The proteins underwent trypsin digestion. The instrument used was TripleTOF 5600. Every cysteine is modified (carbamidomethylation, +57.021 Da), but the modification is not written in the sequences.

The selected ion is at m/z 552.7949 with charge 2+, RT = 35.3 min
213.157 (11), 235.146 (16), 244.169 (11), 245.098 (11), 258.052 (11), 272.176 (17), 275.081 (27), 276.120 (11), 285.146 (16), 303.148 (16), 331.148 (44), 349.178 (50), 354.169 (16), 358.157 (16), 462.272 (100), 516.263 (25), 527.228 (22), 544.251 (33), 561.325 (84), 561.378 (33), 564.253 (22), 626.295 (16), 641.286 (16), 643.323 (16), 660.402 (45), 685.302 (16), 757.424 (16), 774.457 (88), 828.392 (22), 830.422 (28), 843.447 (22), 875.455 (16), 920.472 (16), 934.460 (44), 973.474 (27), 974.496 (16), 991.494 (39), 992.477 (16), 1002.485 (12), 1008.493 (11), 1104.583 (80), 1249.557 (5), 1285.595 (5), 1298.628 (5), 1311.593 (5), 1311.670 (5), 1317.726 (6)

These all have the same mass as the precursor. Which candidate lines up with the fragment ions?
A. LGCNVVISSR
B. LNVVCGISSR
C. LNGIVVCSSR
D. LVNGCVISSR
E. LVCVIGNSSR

A fits best.

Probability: 0.99
Peak assignments: [(349.178, "y3"), (462.272, "y4"), (561.325, "y5"), (660.402, "y6"), (774.457, "y7"), (934.460, "y8"), (991.494, "y9"), (331.148, "b3"), (544.251, "b5"), (643.323, "b6"), (843.447, "b8"), (757.424, "y7-NH3"), (973.474, "y9-H2O"), (527.228, "b5-NH3"), (626.295, "b6-NH3"), (303.148, "a3"), (1104.583, "p"), (213.157, "internal VI"), (275.081, "internal CN")]